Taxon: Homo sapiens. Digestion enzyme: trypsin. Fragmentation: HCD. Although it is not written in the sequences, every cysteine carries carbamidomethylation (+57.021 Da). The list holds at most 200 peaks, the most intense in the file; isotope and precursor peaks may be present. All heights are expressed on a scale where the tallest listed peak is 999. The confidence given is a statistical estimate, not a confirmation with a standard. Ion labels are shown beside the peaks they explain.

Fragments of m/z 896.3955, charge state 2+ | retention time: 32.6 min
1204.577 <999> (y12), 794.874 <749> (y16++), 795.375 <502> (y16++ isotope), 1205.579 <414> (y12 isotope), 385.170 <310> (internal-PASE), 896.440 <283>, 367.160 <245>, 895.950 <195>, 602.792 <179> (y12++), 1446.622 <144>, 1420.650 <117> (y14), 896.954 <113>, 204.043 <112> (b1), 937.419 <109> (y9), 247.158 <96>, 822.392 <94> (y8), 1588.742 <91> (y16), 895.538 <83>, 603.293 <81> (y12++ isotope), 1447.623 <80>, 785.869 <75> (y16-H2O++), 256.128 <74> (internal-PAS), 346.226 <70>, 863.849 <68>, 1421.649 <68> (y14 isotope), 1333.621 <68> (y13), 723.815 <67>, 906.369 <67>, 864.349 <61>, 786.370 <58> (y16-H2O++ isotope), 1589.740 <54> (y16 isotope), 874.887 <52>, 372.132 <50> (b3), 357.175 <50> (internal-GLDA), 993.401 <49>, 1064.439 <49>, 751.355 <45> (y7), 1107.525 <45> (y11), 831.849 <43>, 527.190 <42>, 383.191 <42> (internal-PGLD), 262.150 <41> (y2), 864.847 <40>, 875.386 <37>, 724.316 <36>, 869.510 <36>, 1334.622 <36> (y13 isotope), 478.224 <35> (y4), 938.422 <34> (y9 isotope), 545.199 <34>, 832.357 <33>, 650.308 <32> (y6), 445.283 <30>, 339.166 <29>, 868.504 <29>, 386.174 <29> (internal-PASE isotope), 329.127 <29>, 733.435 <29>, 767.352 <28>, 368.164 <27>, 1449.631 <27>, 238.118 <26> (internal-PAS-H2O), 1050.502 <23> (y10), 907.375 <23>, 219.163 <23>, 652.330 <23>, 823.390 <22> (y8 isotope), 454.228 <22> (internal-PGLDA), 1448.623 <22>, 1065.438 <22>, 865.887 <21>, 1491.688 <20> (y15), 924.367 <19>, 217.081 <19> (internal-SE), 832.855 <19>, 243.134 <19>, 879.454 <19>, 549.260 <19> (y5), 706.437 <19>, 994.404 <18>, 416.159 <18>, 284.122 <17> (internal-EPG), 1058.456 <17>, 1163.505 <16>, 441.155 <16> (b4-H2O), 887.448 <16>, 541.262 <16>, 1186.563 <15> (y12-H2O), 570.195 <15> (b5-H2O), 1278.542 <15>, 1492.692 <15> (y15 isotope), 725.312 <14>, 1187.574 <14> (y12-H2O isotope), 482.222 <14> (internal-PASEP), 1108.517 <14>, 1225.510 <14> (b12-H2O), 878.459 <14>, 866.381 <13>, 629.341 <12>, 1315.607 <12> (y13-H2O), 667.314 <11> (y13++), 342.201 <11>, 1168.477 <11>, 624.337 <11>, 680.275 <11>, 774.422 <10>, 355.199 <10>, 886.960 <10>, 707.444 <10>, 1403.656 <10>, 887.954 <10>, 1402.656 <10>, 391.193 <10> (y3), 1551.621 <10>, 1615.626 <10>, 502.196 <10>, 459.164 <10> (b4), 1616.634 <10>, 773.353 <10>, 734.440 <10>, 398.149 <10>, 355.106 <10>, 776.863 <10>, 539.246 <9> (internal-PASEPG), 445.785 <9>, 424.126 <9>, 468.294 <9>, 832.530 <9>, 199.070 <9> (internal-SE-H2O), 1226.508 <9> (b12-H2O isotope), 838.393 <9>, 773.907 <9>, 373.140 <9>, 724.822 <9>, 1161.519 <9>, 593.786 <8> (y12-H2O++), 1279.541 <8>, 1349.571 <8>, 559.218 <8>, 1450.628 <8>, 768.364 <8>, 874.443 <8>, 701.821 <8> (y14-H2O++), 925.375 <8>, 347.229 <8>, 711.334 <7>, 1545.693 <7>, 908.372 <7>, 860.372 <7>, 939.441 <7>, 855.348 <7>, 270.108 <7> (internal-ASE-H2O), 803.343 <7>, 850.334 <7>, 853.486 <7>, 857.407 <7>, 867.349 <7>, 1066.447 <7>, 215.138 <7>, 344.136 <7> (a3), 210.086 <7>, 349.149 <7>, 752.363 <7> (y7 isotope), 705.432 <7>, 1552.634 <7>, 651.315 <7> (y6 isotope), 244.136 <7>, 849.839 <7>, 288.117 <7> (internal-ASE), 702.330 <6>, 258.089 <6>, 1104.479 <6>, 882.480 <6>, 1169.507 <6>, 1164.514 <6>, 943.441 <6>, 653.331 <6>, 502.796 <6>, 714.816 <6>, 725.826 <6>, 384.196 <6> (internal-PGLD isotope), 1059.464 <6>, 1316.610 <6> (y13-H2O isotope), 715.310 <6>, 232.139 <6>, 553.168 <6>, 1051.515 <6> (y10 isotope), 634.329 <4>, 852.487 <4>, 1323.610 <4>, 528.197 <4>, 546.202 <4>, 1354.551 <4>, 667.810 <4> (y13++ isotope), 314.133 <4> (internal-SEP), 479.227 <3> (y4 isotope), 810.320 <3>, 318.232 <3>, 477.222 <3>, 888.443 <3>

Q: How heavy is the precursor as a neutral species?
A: 1790.776 Da [(m/z − 1.00728) × 2].

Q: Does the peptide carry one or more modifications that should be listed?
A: Yes (carbamylation on the N-terminus).

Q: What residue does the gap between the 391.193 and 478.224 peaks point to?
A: Subtraction gives 87.031, which matches the residue mass of serine (S) (87.032).

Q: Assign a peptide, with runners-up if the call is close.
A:
1) [+43.0058]-CPASEPGLDATTASESR | very strong, 99%

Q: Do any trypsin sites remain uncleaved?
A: The peptide contains none.

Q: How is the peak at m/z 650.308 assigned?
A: The peak at m/z 650.308 belongs to y6, i.e. the last 6 residues (TASESR), charge 1+.

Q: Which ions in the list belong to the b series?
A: b1, b3 and b4.

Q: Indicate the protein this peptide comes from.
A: Inverted formin-2 (INF2, Q27J81), residues 1029 to 1045.